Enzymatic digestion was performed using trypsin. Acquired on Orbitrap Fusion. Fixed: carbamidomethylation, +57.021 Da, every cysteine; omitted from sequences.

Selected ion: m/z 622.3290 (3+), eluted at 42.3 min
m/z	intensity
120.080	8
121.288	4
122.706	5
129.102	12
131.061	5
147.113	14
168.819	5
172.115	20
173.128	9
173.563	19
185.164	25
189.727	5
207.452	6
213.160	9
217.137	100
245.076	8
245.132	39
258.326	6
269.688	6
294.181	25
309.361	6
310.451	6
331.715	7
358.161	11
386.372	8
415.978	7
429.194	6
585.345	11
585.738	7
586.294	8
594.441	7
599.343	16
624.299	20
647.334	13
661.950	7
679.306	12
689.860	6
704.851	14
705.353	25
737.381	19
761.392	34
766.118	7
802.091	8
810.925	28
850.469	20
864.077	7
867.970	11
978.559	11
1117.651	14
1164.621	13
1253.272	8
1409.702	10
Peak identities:
147.113 → y1
294.181 → y2
624.299 → y5
737.381 → y6
850.469 → y7
978.559 → y8
1164.621 → y10
647.334 → y11++
704.851 → y12++
761.392 → y13++
810.925 → y14++
245.132 → b2
129.102 → y1-H2O
217.137 → a2
185.164 → internal LV-CO
213.160 → internal LV
245.076 → internal DE
358.161 → internal LDE
120.080 → immonium F
Candidates:
  MLVLDEADKLLSQDFK (confident, 99%)
Modifications: none | Calculated mass: 1863.9652 Da | Intensity explained: 59% | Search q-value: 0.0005 | Observed mass: 1863.965 Da